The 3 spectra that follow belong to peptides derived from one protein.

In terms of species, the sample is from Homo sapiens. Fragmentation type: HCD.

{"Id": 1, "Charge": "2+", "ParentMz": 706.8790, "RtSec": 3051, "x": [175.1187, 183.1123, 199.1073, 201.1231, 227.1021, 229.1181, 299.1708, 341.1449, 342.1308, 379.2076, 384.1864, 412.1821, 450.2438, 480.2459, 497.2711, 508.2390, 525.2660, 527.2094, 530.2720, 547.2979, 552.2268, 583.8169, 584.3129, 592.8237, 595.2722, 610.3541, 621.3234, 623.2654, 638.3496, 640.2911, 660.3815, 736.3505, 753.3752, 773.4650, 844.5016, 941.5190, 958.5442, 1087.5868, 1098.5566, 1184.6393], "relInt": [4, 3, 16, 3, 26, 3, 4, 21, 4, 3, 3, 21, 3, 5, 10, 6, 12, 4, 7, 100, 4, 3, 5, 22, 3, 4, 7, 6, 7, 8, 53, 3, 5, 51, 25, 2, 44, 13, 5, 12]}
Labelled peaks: y1 (175.12), internal-PE-CO (199.11), a2 (201.12), internal-PE (227.10), b2 (229.12), internal-NAL (299.17), internal-PEN (341.14), internal-DPE (342.13), y3 (379.21), internal-PENA (412.18), y4 (450.24), internal-PENAL (525.27), y5-NH3 (530.27), y5 (547.30), b5-NH3 (552.23), y11-H2O 2+ (583.82), y11-NH3 2+ (584.31), y11 2+ (592.82), b6-NH3 (623.27), internal-PENALL (638.35), b6 (640.29), y6 (660.38), b7-NH3 (736.35), b7 (753.38), y7 (773.47), y8 (844.50), y9-NH3 (941.52), y9 (958.54), y10 (1087.59), y11 (1184.64)
Best match: LDPENALLPAGFR (confidence 0.99)

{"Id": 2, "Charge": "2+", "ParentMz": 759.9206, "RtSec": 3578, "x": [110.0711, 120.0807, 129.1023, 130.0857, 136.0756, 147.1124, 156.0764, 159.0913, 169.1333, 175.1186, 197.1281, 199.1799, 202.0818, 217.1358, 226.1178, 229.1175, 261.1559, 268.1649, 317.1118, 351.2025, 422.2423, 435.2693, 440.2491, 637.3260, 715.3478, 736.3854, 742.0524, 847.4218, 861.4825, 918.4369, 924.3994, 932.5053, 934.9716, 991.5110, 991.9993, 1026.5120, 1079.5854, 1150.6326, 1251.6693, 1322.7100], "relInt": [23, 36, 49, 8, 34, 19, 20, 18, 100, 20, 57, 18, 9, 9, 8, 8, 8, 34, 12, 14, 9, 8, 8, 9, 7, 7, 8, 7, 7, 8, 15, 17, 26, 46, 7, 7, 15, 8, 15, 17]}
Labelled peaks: imm. F (120.08), y1-H2O (129.10), y1-NH3 (130.09), y1 (147.11), a2 (169.13), b2 (197.13), y2 (261.16), b3 (268.16), b4-H2O (351.20), b5-H2O (422.24), b5 (440.25), y7 (861.48), b9 (918.44), y9 (1079.59), y10 (1150.63), y11 (1251.67), y12 (1322.71)
Best match: PVATAFAEMLKVNK (confidence 0.99)

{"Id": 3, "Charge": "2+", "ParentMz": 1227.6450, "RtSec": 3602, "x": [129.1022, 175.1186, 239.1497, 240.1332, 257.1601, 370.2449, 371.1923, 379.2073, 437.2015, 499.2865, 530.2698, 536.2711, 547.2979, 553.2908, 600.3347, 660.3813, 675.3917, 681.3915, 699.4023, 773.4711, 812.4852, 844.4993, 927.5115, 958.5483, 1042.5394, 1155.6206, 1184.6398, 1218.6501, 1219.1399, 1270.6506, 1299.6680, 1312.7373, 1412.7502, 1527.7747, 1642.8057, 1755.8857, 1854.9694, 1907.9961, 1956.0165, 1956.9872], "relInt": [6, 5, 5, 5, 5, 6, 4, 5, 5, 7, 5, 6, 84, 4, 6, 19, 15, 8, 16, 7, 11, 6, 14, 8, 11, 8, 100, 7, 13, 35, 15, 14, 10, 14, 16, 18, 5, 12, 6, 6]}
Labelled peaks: y1 (175.12), b2-H2O (239.15), b2-NH3 (240.13), b2 (257.16), b3 (370.24), internal-QLE (371.19), y3 (379.21), b4 (499.29), y5-NH3 (530.27), y5 (547.30), b5 (600.33), y6 (660.38), b6-H2O (681.39), b6 (699.40), y7 (773.47), b7 (812.49), y8 (844.50), b8 (927.51), y9 (958.55), b9 (1042.54), b10 (1155.62), y11 (1184.64), precursor-H2O 2+ (1218.65), precursor-NH3 2+ (1219.14), b11 (1270.65), y12 (1299.67), y13 (1412.75), y14 (1527.77), y15 (1642.81), y16 (1755.89), y17 (1854.97), b17 (1908.00), y18 (1956.02)
Best match: KQLETVLDDLDPENALLPAGFR (confidence 0.99)

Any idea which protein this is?
Tropomodulin-3 (TMOD3, Q9NYL9).

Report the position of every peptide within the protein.
KQLETVLDDLDPENALLPAGFR (30-51), LDPENALLPAGFR (39-51), PVATAFAEMLKVNK (242-255).

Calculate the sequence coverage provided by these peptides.
The coverage comes to 36 of 352 residues, or 10%.